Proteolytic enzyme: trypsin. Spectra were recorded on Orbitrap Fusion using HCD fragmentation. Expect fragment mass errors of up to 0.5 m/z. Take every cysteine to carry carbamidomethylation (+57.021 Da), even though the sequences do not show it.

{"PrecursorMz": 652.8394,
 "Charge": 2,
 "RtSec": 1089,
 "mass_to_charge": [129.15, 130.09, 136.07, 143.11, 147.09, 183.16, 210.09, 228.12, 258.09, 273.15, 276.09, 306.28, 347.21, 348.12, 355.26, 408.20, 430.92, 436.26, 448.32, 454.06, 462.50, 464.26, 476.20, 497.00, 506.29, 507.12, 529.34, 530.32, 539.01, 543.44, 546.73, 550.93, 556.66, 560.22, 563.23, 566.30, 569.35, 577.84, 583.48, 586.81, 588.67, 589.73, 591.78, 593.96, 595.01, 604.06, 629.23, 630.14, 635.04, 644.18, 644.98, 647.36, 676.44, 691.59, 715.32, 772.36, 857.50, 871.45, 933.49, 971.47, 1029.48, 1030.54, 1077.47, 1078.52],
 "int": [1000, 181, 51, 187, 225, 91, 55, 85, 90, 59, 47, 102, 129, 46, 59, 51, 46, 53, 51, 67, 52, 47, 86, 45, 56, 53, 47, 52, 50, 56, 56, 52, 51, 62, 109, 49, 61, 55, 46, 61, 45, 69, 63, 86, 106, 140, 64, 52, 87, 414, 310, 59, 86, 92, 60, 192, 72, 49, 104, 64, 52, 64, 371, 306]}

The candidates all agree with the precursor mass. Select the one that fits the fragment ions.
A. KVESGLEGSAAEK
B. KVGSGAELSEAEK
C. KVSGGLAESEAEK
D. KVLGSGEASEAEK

B
b and y ions that find a matching peak: 10 for A, 13 for B, 11 for C and 11 for D.

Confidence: 99%
Labelled peaks: {"y1-H2O": 129.15, "y1": 147.09, "b2-H2O": 210.09, "b2": 228.12, "y2-H2O": 258.09, "y2": 276.09, "b7-H2O^2": 306.28, "y3": 347.21, "b4-NH3": 355.26, "y4": 476.20, "y5": 563.23, "b7": 629.23, "p-H2O^2": 644.18, "y6": 676.44, "y9": 933.49, "b11": 1029.48, "y11": 1077.47, "y11+i": 1078.52}